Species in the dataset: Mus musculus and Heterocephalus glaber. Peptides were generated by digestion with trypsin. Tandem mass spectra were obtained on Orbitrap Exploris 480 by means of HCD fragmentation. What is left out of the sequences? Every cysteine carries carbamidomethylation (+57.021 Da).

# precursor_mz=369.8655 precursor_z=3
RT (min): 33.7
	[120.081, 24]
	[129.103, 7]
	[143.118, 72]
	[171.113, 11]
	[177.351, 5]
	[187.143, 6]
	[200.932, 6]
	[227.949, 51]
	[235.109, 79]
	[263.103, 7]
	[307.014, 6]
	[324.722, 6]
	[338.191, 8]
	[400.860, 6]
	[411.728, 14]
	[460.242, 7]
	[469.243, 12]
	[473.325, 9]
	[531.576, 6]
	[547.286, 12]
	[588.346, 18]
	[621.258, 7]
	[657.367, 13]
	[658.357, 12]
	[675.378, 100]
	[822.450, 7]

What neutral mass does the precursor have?
In daltons, 1106.575, from (m/z − 1.00728) × 3.

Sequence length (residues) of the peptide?
The peptide is 10 residues long.

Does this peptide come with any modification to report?
Nope.

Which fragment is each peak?
473.325 [y4], 588.346 [y5 +D], 675.378 [y6 +S], 338.191 [y6 2+], 822.450 [y7 +F], 411.728 [y7 2+], 469.243 [y8 2+ +D], 171.113 [b2 +GL], 129.103 [y1-H2O], 657.367 [y6-H2O], 658.357 [y6-NH3], 460.242 [y8-H2O 2+], 143.118 [a2], 235.109 [int FS], 263.103 [int DF], 120.081 [immonium F]

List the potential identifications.
GLDFSDRIGK
Reliability: 99%

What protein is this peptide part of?
Dynactin subunit 2 (Dctn2, Q99KJ8, Mus musculus), residues 66 to 75; the same sequence is also encoded elsewhere (other genes: 1).

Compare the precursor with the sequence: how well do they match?
We calculate m/z 369.8646, so the error is +2.4 ppm.

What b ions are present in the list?
b2.

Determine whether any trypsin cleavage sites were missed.
1, namely after R7.